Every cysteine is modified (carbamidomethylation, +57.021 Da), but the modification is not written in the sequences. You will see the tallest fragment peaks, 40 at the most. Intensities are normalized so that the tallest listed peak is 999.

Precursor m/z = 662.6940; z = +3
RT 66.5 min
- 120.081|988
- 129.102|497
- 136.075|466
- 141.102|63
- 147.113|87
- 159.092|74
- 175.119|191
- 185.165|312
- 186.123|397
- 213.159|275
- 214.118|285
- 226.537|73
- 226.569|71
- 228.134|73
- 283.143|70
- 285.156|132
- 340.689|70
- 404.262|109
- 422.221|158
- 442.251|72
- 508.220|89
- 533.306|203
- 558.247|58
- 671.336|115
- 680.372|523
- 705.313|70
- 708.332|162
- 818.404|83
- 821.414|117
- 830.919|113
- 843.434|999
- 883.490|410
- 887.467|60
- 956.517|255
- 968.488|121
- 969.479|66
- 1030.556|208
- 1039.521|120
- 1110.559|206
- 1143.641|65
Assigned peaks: 175.12 -> y1 +R; 404.26 -> y3 +TK; 533.31 -> y4 +E; 680.37 -> y5 +F; 340.69 -> y5^2+; 843.43 -> y6 +Y; 422.22 -> y6^2+; 956.52 -> y7 +I; 830.92 -> y13^2+; 887.47 -> y14^2+ +I; 213.16 -> b2 +VL; 883.49 -> b8; 442.25 -> b8^2+; 1030.56 -> b9 +F; 1143.64 -> b10 +I; 185.17 -> a2; 120.08 -> Imm-F; 136.08 -> Imm-Y
Best hit: VLIKEANDFIYFETKR 0.99
Modified residues: none
Formula: C93H144N22O26
Monoisotopic mass: 1985.0622 Da
Precursor mass error: -1.0 ppm
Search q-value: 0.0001
Protein match: Uncharacterized protein (Ferpe_0003, H9U9H3)
Protein positions: 454-469
Observed mass: 1985.060 Da

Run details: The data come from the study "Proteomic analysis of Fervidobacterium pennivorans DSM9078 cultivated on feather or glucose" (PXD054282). Sample from Fervidobacterium pennivorans DSM 9078. Digest: trypsin. The instrument was Orbitrap Exploris 480.